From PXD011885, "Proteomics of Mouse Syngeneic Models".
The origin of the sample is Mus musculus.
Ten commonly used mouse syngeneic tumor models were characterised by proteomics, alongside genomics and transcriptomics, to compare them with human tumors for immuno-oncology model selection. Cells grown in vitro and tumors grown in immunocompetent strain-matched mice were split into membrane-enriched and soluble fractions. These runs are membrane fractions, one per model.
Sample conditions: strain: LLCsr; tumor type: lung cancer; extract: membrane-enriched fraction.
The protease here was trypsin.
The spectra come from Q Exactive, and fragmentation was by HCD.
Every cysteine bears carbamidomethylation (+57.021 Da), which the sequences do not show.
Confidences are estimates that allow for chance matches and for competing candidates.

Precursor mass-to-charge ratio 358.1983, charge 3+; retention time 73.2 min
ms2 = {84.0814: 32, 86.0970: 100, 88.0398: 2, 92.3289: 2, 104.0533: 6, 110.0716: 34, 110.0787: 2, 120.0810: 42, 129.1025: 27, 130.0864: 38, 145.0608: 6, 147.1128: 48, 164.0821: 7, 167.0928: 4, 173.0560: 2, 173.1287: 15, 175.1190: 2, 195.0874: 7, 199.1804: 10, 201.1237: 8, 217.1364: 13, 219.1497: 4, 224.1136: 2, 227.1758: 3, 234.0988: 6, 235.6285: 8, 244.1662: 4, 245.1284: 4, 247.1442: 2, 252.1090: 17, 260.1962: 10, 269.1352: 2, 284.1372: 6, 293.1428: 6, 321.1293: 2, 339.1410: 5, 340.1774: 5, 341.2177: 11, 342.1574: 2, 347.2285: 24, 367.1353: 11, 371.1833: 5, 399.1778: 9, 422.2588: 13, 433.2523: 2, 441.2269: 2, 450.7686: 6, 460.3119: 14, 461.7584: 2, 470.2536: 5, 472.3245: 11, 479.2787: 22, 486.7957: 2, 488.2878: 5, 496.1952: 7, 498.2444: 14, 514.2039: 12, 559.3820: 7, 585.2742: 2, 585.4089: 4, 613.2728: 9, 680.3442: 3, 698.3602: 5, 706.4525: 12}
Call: N[Deamidated]GGHFVISIK (confidence 0.99)
Chemical formula: C49H77N13O14
Theoretical neutral mass: 1071.5713 Da
Intensity explained: 78%
Bond coverage: 9 of 9
Organism: Mus musculus
Neutral mass: 1071.573 Da
Annotation:
y1: 147.1128
y2: 260.1962
y3: 347.2285
y4: 460.3119
y5: 559.3820
y6: 706.4525
y7++: 422.2588
y8++: 450.7686
y9++: 479.2787
b2: 173.0560
b4: 367.1353
b5: 514.2039
b6: 613.2728
y1-H2O: 129.1025
y1-NH3: 130.0864
b5-H2O: 496.1952
a1: 88.0398
a2: 145.0608
a4: 339.1410
a6: 585.2742
internal-GH-CO: 167.0928
internal-IS-CO: 173.1287
internal-GH: 195.0874
internal-IS: 201.1237
internal-FV-CO: 219.1497
internal-FV: 247.1442
internal-GGH: 252.1090
internal-GHF: 342.1574
internal-GGHF: 399.1778
internal-GHFV: 441.2269
K-NH3 immonium: 84.0814
L/I immonium: 86.0970
H immonium: 110.0716
F immonium: 120.0810